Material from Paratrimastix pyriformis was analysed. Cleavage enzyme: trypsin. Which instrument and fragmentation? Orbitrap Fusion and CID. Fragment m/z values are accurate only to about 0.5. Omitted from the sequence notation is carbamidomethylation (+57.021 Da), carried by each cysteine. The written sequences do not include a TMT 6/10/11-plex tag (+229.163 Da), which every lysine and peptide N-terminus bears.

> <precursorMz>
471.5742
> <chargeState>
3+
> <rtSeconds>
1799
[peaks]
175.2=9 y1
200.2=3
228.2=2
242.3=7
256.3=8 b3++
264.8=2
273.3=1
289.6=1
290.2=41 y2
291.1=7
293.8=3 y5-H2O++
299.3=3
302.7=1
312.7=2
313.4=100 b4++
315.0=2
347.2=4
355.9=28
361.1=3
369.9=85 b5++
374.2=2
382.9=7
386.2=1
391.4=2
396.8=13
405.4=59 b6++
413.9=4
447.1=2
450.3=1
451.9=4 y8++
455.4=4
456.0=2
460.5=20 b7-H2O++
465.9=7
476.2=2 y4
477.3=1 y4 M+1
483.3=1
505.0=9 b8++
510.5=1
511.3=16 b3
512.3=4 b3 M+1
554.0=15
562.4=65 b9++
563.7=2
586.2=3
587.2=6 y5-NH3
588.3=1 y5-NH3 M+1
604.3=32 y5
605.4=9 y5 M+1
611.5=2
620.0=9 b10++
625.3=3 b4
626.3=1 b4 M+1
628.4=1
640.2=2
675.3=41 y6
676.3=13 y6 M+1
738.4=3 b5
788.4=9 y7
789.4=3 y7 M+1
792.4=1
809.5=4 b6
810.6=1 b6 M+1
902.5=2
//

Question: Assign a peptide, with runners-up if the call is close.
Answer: GSHNLAQADDR
Estimated probability: 99%
Competing matches: none found

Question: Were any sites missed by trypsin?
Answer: No, none.

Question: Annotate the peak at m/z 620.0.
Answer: Identity of m/z 620.0: b10++ - the first 10 residues (GSHNLAQADD), charge 2+.

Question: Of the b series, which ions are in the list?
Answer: b3, b4, b5, b6, b8, b9 and b10.